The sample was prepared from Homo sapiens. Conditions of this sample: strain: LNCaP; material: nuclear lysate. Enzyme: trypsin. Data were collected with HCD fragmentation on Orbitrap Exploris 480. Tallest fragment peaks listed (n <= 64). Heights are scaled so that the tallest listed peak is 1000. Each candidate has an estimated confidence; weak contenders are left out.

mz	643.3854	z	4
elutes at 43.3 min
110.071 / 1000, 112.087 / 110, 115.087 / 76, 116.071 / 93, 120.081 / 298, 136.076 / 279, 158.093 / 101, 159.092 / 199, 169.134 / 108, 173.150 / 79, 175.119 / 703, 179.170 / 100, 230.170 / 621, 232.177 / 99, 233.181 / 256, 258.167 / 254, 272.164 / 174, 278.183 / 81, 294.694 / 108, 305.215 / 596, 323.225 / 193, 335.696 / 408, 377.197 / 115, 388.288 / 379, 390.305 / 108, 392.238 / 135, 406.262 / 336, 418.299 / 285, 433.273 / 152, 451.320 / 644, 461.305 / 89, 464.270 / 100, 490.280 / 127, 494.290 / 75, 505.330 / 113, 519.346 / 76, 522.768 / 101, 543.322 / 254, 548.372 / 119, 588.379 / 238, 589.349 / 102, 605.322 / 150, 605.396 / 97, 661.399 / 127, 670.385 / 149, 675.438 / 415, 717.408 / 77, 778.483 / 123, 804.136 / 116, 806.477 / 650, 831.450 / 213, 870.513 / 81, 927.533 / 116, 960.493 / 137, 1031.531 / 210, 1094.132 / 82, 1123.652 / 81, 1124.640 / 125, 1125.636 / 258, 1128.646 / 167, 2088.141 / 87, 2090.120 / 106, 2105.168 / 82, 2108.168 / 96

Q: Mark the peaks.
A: 175.119 -> y1; 377.197 -> y3; 490.280 -> y4; 589.349 -> y5; 717.408 -> y6; 831.450 -> y7; 960.493 -> y8; 1031.531 -> y9; 433.273 -> b1; 661.399 -> b9^3; 158.093 -> y1-17; 112.087 -> imm(R-17); 305.215 -> whole tag

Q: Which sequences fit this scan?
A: (+304.21)-QK(+304.21)LEK(+304.21)AENQVLAMR - firm, 99%

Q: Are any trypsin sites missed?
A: Missed cleavage count: 2; located after K2 and K5.